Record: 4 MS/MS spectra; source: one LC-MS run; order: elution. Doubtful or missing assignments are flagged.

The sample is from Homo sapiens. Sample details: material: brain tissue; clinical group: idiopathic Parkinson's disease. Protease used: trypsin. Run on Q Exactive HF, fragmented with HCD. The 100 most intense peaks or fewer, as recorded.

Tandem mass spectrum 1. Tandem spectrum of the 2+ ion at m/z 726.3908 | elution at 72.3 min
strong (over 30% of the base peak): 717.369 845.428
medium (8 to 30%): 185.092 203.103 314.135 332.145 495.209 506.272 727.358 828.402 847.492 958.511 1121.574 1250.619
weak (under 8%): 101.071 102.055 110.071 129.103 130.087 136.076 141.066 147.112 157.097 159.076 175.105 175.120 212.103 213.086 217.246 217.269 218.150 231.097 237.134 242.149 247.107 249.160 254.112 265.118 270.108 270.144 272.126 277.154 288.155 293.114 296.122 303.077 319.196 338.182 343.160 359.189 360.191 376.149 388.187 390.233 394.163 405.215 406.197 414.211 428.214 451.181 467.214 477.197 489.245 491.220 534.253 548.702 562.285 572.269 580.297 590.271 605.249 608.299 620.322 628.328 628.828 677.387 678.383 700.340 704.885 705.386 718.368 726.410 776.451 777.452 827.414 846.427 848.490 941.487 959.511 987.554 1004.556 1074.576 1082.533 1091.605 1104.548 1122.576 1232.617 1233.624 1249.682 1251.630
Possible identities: {"TTSASR[+0.9840]AVSSLATAK": "90%"}
Modified residues: citrullination on R6
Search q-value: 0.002
Measured neutral mass: 1450.767 Da
Peaks accounted for:
717.37,parent-H2O 2+
185.09,b2-H2O
203.10,b2
847.49,y9
175.11,a2
130.09,y1-NH3
677.39,y7
776.45,y8
272.13,b3-H2O
848.49,y9 13C
129.10,y1-H2O
1074.58,y11-NH3
1091.61,y11
343.16,b4-H2O
147.11,y1
288.16,internal-SSL
359.19,internal-SSLA
319.20,y3
777.45,y8 13C
270.14,internal-SSL-H2O
987.55,y10-NH3
390.23,y4
1004.56,y10
218.15,y2
1249.68,y13

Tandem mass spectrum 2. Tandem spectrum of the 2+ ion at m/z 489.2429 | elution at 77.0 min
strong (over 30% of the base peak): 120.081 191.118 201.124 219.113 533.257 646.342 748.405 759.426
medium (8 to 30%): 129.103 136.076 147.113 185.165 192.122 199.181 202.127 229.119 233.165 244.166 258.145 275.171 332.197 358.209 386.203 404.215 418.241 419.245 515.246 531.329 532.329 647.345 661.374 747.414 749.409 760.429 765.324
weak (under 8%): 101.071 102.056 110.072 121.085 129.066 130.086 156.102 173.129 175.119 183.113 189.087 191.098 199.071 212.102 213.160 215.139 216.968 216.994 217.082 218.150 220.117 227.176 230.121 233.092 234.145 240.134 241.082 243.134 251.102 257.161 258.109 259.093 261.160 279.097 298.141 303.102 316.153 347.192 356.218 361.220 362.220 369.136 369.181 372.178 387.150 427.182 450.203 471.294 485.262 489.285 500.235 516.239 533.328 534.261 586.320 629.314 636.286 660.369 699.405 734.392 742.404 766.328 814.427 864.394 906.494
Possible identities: {"LVEWCEAK": "90%"}
Modified residues: none
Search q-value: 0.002
Measured neutral mass: 976.471 Da
Peaks accounted for:
201.12,y2-NH3
185.17,a2
129.10,y1-H2O
202.13,y2-NH3 13C
765.32,y6
147.11,y1
213.16,b2
450.20,y4
218.15,y2
766.33,y6 13C
130.09,y1-NH3
864.39,y7
636.29,y5
102.06,immonium E
347.19,y3

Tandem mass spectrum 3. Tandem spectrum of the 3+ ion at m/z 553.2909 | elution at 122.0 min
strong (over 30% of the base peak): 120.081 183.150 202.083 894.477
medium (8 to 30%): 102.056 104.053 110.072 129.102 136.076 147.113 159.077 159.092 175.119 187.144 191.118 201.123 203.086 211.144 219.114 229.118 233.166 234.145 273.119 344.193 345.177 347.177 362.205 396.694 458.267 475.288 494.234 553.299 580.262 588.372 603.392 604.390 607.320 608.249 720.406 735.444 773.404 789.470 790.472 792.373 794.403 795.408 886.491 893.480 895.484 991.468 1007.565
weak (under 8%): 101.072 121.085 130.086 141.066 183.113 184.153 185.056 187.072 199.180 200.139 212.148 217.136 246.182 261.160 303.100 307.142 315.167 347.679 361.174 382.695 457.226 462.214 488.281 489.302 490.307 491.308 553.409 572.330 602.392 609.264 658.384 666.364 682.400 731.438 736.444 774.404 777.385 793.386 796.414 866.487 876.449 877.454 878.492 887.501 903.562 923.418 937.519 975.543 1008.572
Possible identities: no reliable match
Measured neutral mass: 1656.851 Da

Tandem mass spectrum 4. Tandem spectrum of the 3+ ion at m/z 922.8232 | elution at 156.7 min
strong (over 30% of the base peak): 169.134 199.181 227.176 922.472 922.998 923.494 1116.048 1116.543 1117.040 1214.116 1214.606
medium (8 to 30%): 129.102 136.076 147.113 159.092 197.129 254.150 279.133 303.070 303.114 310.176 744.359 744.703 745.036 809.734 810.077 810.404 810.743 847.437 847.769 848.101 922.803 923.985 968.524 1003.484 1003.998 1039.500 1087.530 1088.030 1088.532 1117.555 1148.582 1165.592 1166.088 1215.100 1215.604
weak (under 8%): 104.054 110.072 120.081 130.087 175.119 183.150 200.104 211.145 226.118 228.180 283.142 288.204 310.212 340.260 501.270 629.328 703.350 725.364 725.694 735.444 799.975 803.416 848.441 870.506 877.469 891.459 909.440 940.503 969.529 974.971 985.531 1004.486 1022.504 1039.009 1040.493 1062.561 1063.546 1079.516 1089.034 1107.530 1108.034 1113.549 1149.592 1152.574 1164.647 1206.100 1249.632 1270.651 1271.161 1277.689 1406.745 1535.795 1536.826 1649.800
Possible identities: {"LILPVGPAGGNQMLEQYDKLQD[-18.0106]GSIK": "70%", "LILPVGPAGGNQMLEQYDKLQDGS[-18.0106]IK": "20%"}
These differ only in where the modification sits.
Measured neutral mass: 2765.448 Da
Peaks accounted for (best match):
227.18,b2
1116.54,y21 2+ 13C
199.18,a2
1116.05,y21 2+
1214.12,y23 2+
169.13,internal-PV-CO
1117.04,y21 2+ 13C2
1088.03,y20 2+ 13C
1087.53,y20 2+
809.73,y23 3+
129.10,y1-H2O
847.77,y24 3+ 13C
136.08,immonium Y
1088.53,y20 2+ 13C2
147.11,y1
197.13,internal-PV
1003.48,y18 2+
848.10,y24 3+ 13C2
254.15,internal-PVG
847.44,y24 3+
1165.59,y22 2+
968.52,y9-NH3
1148.58,y10
1166.09,y22 2+ 13C
629.33,y6
130.09,y1-NH3
340.26,b3
1039.01,y19 2+
848.44,y24 3+ 13C3
211.15,internal-LP
1107.53,y21-NH3 2+
104.05,immonium M
1089.03,y20 2+ 13C3
1270.65,y24 2+
1271.16,y24 2+ 13C
228.18,b2 13C
310.21,internal-LPV
969.53,y9-NH3 13C
985.53,y9
703.35,y12 2+
183.15,internal-LP-CO
1649.80,y14
1108.03,y21-NH3 2+ 13C
870.51,y8
226.12,internal-GPA
501.27,y5
283.14,internal-GPAG
1149.59,y10 13C
974.97,y17 2+